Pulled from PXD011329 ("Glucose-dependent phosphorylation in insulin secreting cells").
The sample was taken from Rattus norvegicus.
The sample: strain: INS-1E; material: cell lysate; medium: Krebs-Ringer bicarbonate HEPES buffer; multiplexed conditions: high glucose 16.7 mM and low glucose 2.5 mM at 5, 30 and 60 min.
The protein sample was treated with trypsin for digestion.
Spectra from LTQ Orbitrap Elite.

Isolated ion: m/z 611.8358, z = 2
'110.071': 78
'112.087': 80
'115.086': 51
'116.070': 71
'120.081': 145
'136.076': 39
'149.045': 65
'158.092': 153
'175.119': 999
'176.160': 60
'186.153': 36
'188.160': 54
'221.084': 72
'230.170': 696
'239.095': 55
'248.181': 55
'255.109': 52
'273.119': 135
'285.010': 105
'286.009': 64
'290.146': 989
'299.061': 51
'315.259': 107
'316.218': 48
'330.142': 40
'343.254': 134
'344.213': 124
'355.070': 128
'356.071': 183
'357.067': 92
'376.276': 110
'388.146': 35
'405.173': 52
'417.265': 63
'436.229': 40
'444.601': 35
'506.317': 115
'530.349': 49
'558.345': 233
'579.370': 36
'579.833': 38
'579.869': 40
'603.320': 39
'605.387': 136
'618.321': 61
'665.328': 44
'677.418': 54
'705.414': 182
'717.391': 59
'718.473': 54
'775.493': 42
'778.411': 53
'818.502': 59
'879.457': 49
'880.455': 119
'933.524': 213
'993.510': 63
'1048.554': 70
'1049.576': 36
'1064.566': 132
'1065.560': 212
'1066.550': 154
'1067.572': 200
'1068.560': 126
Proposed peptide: (+229.16)-NTLFLDDR
Reliability: very high
Runners-up: none
PTMs: a TMT 6/10/11-plex tag on the N-terminus; Formula: C51[13C]4H88N13[15N]O17; Monoisotopic mass: 1221.6556 Da; Mass error: +1.1 ppm; Explained intensity: 57%; Backbone bonds with an ion: 7 of 7; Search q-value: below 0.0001; Protein: Acid ceramidase (Asah1, Q6P7S1)
Annotated peaks:
ion	m/z
y1	175.119
y2	290.146
cleaved tag	230.170
b3	558.345
b6	933.524
b4	705.414
y1-NH3	158.092
F immonium	120.081
y2-NH3	273.119
b1	344.213
R-NH3 immonium	112.087
b7	1048.554
a2	417.265
b5	818.502
a4	677.418
y6	778.411
y3	405.173
y7	879.457
a3	530.349
a1	316.218
y5	665.328
p-NH3++	603.320
y3-NH3	388.146